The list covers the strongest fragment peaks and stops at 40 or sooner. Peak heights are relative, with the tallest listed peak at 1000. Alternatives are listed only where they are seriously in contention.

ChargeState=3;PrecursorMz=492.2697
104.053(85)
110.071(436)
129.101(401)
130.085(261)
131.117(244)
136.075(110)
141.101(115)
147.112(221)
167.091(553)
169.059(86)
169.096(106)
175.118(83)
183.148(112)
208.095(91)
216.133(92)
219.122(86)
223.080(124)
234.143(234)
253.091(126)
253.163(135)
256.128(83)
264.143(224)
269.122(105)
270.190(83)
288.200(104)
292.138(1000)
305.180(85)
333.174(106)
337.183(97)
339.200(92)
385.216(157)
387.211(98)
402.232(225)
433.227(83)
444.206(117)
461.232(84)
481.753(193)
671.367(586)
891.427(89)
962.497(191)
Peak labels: y1 +K (147.112), y3 +GE (333.174), y3++ (167.091), y4 +Q (461.232), y6 +PI (671.367), y7++ +H[Carbamidomethyl] (433.227), y8 +P (962.497), y8++ (481.753), y1-H2O (129.101), y1-NH3 (130.085), y4-NH3 (444.206), internal-PIQ (339.200), imm. H (110.071)
Top candidate: IQGTIPH[Carbamidomethyl]PIQGEK [good]
Chemical formula: C65H107N19O20; Calculated mass: 1473.7940 Da; Error: -4.5 ppm; Protein: Small ribosomal subunit protein uS5 (rpsE, P46790); Measured neutral mass: 1473.787 Da

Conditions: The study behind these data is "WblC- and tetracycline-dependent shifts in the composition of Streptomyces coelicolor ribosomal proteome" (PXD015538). Source species: Streptomyces coelicolor A3(2). Experimental condition: strain: A3(2); material: 70S ribosome fraction; genotype: wild type; treatment: untreated. The digesting enzyme was trypsin. Fragmentation was carried out by HCD, with Q Exactive as the instrument.